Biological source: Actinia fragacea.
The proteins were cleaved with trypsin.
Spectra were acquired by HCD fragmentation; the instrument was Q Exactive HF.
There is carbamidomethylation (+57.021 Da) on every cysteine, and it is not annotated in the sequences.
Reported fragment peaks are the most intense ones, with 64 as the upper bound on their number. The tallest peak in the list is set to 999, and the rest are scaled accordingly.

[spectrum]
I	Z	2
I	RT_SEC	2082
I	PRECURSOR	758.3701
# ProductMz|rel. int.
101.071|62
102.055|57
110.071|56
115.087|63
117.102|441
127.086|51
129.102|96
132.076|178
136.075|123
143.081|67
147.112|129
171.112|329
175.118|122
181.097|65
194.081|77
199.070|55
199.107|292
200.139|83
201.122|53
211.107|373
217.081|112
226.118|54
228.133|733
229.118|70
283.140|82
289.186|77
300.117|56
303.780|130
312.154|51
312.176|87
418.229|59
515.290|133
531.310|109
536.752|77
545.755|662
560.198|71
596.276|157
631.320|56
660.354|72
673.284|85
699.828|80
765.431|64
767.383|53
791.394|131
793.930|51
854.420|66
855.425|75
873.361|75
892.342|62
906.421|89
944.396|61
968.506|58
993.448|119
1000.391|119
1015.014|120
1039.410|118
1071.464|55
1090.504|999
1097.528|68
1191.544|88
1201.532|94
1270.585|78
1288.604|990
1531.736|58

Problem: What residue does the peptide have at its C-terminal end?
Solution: That is lysine (K).

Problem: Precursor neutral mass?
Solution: The m/z less the proton mass (1.00728), all multiplied by 2, is 1514.726 Da.

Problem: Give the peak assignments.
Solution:
| m/z | ion |
|---|---|
| 147.11 | y1 |
| 289.19 | y3 |
| 418.23 | y4 |
| 531.31 | y5 |
| 660.35 | y6 |
| 791.39 | y7 |
| 906.42 | y8 |
| 993.45 | y9 |
| 1090.50 | y10 |
| 545.76 | y10 2+ |
| 1191.54 | y11 |
| 596.28 | y11 2+ |
| 1288.60 | y12 |
| 228.13 | b2 |
| 129.10 | y1-H2O |
| 201.12 | y2-NH3 |
| 536.75 | y10-H2O 2+ |
| 1270.59 | y12-H2O |
| 699.83 | y13-H2O 2+ |
| 211.11 | b2-NH3 |
| 200.14 | a2 |
| 115.09 | int. AA-CO |
| 143.08 | int. AA |
| 171.11 | int. PT-CO |
| 181.10 | int. PT-H2O |
| 199.11 | int. PT |
| 226.12 | int. QP |
| 300.12 | int. PSD |
| 560.20 | int. PSDME |
| 673.28 | int. PSDMEI |
| 101.07 | immonium Q |
| 102.06 | immonium E |

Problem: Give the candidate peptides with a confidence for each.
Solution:
1) VQPTPSDMEIEAAK [99%]

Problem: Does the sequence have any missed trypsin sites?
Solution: No.

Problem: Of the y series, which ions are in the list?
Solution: y1, y3, y4, y5, y6, y7, y8, y9, y10, y11 and y12.